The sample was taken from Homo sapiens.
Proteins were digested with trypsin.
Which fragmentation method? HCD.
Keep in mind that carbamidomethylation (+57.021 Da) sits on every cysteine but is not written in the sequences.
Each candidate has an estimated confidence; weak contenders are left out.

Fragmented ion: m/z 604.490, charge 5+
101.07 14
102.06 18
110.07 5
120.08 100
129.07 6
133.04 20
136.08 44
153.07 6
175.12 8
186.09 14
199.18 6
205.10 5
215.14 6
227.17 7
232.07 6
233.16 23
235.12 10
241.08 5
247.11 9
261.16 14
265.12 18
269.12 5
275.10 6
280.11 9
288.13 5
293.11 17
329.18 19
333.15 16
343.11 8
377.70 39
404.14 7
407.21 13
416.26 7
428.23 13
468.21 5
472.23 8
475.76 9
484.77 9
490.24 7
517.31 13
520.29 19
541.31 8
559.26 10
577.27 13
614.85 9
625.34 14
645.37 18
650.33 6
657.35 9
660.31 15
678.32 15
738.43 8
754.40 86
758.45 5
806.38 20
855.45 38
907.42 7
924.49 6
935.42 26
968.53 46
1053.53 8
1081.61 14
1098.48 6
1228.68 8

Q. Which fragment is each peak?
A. y1 = 175.12 | y3 = 407.21 | y4 = 520.29 | y5 = 657.35 | y5²⁺ = 329.18 | y6 = 754.40 | y6²⁺ = 377.70 | y7 = 855.45 | y7²⁺ = 428.23 | y8 = 968.53 | y8²⁺ = 484.77 | y9 = 1081.61 | y9²⁺ = 541.31 | y10 = 1228.68 | y10²⁺ = 614.85 | b4 = 490.24 | b5 = 577.27 | b6 = 678.32 | b7 = 806.38 | b8 = 935.42 | b8²⁺ = 468.21 | b9 = 1098.48 | y8-H2O²⁺ = 475.76 | b2-NH3 = 269.12 | b4-H2O = 472.23 | b5-H2O = 559.26 | b6-H2O = 660.31 | a1 = 102.06 | a6 = 650.33 | a8 = 907.42 | int GQ = 186.09 | int IL-CO = 199.18 | int FG = 205.10 | int LT = 215.14 | int IL = 227.17 | int AC = 232.07 | int FI-CO = 233.16 | int PH = 235.12 | int FI = 261.16 | int EY-CO = 265.12 | int EY-H2O = 275.10 | int EY = 293.11 | int FGQ = 333.15 | immonium Q = 101.07 | immonium H = 110.07 | immonium F = 120.08 | immonium C(cam) = 133.04 | immonium Y = 136.08

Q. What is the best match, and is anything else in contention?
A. ERFGSTQEYEACFGQFILTPHIMTR
Estimated confidence: 99%